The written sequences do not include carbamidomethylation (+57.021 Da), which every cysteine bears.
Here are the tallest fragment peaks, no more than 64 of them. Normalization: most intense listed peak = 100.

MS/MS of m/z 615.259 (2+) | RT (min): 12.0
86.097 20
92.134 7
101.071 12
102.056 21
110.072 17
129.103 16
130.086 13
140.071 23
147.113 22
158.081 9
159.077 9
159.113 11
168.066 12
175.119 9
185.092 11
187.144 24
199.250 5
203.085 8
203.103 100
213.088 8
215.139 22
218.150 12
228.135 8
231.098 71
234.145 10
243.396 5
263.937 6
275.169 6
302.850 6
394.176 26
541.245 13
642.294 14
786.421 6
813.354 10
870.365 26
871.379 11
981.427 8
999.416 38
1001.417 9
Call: TEEGGNTFCSK, firm, 99%
Bonds covered: 7 of 10 | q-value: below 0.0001 | Measured neutral mass: 1228.503 Da
Labelled peaks:
86.097 20 ?
92.134 7 ?
101.071 12 ?
102.056 21 imm(E)
110.072 17 ?
129.103 16 y1-H2O+
130.086 13 y1-NH3+
140.071 23 ?
147.113 22 y1+
158.081 9 ?
159.077 9 ?
159.113 11 ?
168.066 12 ?
175.119 9 ?
185.092 11 ?
187.144 24 ?
199.250 5 ?
203.085 8 ?
203.103 100 a2+
213.088 8 b2-H2O+
215.139 22 ?
218.150 12 ?
228.135 8 ?
231.098 71 b2+
234.145 10 y2+
243.396 5 ?
263.937 6 ?
275.169 6 ?
302.850 6 ?
394.176 26 y3+
541.245 13 y4+
642.294 14 y5+
786.421 6 ?
813.354 10 y7+
870.365 26 ?
871.379 11 ?
981.427 8 ?
999.416 38 y9+
1001.417 9 ?

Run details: The peptides come from proteins digested with trypsin. For these spectra the fragmentation method was HCD.